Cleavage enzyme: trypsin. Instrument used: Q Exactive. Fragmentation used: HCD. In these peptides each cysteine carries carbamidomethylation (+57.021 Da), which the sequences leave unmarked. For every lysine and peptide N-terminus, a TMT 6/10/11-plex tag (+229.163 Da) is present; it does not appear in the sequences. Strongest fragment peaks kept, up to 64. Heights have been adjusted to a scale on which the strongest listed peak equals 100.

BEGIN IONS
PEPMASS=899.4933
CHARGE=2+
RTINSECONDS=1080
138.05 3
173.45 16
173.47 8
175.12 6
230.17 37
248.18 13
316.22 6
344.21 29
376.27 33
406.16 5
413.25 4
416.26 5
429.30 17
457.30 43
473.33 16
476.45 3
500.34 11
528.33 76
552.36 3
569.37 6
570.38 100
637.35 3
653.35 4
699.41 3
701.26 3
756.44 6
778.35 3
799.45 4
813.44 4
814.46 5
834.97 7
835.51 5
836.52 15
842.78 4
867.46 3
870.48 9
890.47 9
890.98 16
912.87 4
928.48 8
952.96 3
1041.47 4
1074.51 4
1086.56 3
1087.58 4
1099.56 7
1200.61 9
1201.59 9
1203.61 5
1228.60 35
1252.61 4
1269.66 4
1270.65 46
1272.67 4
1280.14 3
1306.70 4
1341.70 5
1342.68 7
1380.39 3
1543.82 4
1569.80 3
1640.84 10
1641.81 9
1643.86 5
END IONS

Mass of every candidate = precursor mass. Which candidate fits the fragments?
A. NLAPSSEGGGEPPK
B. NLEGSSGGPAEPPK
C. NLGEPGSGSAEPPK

Option A. The counts of b and y ions that match are 15 for A, 9 for B and 9 for C.

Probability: 99%
Peaks accounted for: intact tag 230.17, a1 316.22, b1 344.21, y1 376.27, a2 429.30, b2 457.30, y2 473.33, a3 500.34, b3 528.33, y3 570.38, y4 699.41, y5 756.44, b6 799.45, y7 870.48, precursor-H2O(2+) 890.47, precursor-NH3(2+) 890.98, b7 928.48, y9 1086.56, b10 1099.56, a11 1200.61, b11 1228.60, y11 1270.65